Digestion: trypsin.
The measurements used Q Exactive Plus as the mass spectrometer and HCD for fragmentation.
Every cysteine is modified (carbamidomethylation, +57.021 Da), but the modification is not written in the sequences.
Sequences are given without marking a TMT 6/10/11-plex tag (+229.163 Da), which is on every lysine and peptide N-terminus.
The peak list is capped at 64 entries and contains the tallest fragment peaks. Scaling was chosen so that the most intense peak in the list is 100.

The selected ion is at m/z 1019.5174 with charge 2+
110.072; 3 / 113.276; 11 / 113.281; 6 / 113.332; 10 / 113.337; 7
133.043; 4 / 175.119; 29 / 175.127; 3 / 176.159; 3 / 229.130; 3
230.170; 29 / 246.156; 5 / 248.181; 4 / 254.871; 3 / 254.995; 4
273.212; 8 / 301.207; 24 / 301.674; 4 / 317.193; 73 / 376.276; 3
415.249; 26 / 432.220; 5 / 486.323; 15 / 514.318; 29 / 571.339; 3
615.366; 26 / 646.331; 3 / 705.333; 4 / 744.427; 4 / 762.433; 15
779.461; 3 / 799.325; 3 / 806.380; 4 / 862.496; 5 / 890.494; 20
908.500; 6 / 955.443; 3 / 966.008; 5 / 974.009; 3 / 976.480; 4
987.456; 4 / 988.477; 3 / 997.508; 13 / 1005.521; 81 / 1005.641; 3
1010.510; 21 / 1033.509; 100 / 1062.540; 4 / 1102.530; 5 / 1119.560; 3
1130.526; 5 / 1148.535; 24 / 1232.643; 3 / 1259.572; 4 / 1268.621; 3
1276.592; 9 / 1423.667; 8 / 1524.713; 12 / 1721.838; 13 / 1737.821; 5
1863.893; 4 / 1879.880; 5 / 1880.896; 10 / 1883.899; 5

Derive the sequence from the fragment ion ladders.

The precursor has m/z 1019.5174 and charge 2+, which gives a neutral mass of 2037.020 Da.

Start at 19.018 (water plus a proton) and follow the y series from the C-terminus:
y1 175.119: +156.101 = R
y2 246.156: +71.037 = A
y3 317.193: +71.037 = A
y4 432.220: +115.027 = D
y6 705.333: +273.113 = a gap (could be C(+57.02) + L/I, or S + W, in either order)
y7 806.380: +101.047 = T
y9 976.480: +170.100 = a gap (could be A + V, or G + L/I, in either order)
y10 1033.509: +57.029 = G
y11 1148.535: +115.026 = possibly D
y12 1276.592: +128.057 = Q
y13 1423.667: +147.075 = F
y14 1524.713: +101.046 = T
y16 1737.821: +213.108 = a gap (could be G + R, or N + V, in either order)
Final y -> MH+: 300.21 = A with the terminal +229.16

b ladder, starting at 1.007 for a proton, read from the N-terminus:
b1 301.207: +300.200 = A with the terminal +229.16
b2 415.249: +114.042 = N
b3 514.318: +99.069 = V
b4 615.366: +101.048 = T
b5 762.433: +147.067 = F
b6 890.494: +128.061 = Q
b7 1005.521: +115.027 = possibly D
b8 1062.540: +57.019 = G
b9 1119.560: +57.020 = G
b10 1232.643: +113.083 = L/I
b(n) 1721.838: +489.195 = a gap, not read here
b(n) 1863.893: +142.055 = possibly A + A
What remains between the final b ion and the whole peptide (MH+, less water)? 156.12 = R

What the steps support is ANVTFQ[115.027 Da]GGLT[273.113 Da]DAAR; they leave the rest open. Each L may be isoleucine.

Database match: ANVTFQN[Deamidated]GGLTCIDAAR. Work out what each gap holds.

N[Deamidated] accounts for the 115.027 gap (calc. 115.027).
C[Carbamidomethyl]I accounts for the 273.113 gap (calc. 273.115).
Whole peptide: calculated 2037.015 Da, measured 2037.020.

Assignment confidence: firm
Ions assigned: 175.12: y1; 246.16: y2; 317.19: y3; 432.22: y4; 705.33: y6; 806.38: y7; 976.48: y9; 1033.51: y10; 1148.54: y11; 1276.59: y12; 1423.67: y13; 1524.71: y14; 1737.82: y16; 301.21: b1; 415.25: b2; 514.32: b3; 615.37: b4; 762.43: b5; 890.49: b6; 1005.52: b7; 1062.54: b8; 1119.56: b9; 1232.64: b10; 1721.84: b14; 1863.89: b16; 229.13: y2-NH3; 1130.53: y11-H2O; 1259.57: y12-NH3; 744.43: b5-H2O; 1102.53: b9-NH3; 273.21: a1; 486.32: a3; 862.50: a6; 1010.51: p-H2O++; 133.04: imm(C(cam)); 230.17: intact tag